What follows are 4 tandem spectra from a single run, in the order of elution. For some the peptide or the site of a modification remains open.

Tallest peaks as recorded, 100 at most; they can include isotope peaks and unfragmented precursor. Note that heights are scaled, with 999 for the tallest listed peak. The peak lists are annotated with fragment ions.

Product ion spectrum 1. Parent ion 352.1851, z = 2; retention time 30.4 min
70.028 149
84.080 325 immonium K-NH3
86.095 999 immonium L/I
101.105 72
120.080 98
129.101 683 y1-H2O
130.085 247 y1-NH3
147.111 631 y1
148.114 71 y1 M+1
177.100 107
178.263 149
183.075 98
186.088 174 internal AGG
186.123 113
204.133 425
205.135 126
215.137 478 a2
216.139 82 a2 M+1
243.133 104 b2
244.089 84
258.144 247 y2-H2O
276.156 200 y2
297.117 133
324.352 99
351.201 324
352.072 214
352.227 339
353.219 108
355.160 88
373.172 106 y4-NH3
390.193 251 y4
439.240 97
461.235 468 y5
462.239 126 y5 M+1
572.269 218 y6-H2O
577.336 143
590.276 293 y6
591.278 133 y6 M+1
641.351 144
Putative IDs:
1. LEAGGEK (strong)
Modified residues: none | Matched intensity: 65% | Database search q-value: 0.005 | Precursor neutral mass: 702.356 Da

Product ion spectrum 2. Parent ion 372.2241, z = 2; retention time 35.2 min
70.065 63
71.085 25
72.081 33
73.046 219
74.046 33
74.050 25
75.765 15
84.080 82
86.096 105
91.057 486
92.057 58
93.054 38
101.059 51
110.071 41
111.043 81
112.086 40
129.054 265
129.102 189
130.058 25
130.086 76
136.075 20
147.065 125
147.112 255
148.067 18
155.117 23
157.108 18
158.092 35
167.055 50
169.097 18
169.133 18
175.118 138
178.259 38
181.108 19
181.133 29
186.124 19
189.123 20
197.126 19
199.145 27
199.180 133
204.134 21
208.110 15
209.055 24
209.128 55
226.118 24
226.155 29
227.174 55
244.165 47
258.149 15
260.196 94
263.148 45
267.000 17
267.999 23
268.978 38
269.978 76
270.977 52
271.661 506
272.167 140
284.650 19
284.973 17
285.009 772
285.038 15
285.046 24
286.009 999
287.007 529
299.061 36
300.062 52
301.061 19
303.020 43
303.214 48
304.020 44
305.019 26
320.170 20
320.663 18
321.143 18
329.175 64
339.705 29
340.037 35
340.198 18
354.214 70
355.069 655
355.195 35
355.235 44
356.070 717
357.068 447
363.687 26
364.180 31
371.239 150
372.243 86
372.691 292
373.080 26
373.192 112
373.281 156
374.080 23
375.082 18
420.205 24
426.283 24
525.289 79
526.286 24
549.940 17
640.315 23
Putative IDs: no confident match
Precursor neutral mass: 742.434 Da

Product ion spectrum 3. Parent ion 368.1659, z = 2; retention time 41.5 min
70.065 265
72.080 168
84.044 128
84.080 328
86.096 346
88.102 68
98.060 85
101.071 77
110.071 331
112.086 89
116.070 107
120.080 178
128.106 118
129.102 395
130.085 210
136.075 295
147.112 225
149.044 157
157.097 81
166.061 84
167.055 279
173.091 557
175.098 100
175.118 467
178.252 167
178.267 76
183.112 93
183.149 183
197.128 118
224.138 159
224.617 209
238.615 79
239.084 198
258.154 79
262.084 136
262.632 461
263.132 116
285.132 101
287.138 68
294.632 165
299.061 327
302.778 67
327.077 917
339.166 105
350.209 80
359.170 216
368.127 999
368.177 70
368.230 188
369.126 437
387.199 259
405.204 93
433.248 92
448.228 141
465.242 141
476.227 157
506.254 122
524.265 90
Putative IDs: unknown
Precursor neutral mass: 734.317 Da

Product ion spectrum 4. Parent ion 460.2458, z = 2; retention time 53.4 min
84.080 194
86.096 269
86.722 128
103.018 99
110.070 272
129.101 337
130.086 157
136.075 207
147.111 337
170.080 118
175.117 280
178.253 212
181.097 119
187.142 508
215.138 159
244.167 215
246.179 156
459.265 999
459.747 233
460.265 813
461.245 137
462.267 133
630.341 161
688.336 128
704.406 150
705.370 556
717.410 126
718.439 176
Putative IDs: unassigned
Precursor neutral mass: 918.477 Da

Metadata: Sample details: organism: Saccharomyces cerevisiae. Digestion protease: trypsin. The technique used to fragment the peptides was HCD.